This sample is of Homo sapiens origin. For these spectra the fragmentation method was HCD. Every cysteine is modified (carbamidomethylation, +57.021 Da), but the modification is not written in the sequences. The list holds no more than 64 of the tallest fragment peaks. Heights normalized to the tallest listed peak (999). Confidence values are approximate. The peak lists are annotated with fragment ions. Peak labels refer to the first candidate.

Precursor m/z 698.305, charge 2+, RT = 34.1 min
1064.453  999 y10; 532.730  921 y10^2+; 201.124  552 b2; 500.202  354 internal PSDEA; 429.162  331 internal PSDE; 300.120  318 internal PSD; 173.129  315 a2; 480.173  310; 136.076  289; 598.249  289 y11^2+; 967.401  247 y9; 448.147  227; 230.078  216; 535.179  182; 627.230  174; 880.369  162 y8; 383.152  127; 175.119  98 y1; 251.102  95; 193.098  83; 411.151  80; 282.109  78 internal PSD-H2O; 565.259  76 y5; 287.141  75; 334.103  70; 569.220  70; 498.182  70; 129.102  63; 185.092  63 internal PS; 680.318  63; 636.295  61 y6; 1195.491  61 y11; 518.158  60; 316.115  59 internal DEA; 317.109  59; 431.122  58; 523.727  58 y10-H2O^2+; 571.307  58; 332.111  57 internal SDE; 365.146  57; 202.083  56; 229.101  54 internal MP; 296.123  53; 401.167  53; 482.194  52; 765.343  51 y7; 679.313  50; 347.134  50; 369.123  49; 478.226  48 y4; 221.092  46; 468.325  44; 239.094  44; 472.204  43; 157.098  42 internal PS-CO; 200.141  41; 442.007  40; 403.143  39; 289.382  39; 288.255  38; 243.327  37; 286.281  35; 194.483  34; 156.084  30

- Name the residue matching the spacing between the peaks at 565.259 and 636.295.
  The gap is 71.036, which matches alanine (A), residue mass 71.037.

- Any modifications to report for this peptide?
  Negative.

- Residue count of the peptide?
  13 residues.

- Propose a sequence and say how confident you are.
  SLMPSDEASESSR [high]

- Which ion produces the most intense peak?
  Peak at m/z 1064.453, assigned y10: the last 10 residues (PSDEASESSR), charge 1+.